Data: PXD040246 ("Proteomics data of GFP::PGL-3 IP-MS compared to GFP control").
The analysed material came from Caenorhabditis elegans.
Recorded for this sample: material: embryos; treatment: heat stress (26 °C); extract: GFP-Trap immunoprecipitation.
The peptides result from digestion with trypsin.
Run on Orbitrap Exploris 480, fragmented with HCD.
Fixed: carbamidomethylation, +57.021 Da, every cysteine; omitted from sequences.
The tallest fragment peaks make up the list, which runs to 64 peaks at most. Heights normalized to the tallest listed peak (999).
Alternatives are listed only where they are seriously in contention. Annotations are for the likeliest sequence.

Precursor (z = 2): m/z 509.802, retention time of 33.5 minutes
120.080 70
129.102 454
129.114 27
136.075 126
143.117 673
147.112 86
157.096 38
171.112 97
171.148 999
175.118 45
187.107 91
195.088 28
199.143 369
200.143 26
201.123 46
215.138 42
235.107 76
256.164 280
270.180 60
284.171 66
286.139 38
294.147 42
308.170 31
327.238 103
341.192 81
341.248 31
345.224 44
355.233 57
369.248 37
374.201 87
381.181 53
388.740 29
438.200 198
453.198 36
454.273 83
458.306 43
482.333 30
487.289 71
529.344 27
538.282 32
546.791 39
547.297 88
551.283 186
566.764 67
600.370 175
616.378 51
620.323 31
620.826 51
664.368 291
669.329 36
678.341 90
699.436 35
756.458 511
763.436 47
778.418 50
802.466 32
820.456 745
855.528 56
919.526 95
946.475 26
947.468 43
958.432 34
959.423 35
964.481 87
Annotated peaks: 147.11 = y1, 294.15 = y2, 381.18 = y3, 438.20 = y4, 551.28 = y5, 664.37 = y6, 763.44 = y7, 820.46 = y8, 919.53 = y9, 199.14 = b2, 256.16 = b3, 355.23 = b4, 129.10 = y1-H2O, 374.20 = y4-CH4SO, 487.29 = y5-CH4SO, 600.37 = y6-CH4SO, 699.44 = y7-CH4SO, 756.46 = y8-CH4SO, 855.53 = y9-CH4SO, 171.15 = a2, 327.24 = a4, 143.12 = internal-LG-CO, 157.10 = internal-VG, 171.11 = internal-LG, 270.18 = internal-GVL, 369.25 = internal-VGVL
Peptide candidates:
1) VVGVLLGSM[+15.9949]K (prob. 99%)
Molecular formula: C45H83N11O13S
Matched intensity: 75%
Source protein: 26S proteasome non-ATPase regulatory subunit 7 (rpn-8, O61792)
Protein positions: 67-76
Protein's organism: Caenorhabditis elegans
Neutral mass: 1017.589 Da
Order not shown by the fragments: none